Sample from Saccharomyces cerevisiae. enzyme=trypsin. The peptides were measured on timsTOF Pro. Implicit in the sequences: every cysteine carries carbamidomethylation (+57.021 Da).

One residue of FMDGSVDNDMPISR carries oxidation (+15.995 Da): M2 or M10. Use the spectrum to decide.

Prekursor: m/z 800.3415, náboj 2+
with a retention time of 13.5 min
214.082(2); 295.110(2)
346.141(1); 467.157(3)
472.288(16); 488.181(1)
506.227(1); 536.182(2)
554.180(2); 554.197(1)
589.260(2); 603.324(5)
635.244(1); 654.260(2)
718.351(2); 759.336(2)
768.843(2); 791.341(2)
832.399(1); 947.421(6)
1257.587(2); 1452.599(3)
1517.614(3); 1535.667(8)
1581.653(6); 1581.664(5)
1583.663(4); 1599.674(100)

Site = M2; peptide = FM[+15.9949]DGSVDNDMPISR. With the modification on M2 there is a fit to b4 at 467.157, y5 at 603.324 and y8 at 947.421; with it on M10 there is not.

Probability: 0.99
Fragment assignments: 295.110 (b2); 346.141 (b3-CH4SO); 467.157 (b4); 472.288 (y4); 536.182 (b5-H2O); 554.197 (b5); 589.260 (b6-CH4SO); 603.324 (y5); 635.244 (b6-H2O); 718.351 (y6); 791.341 (precursor-H2O++); 832.399 (y7); 947.421 (y8); 1452.599 (y13); 1599.674 (precursor)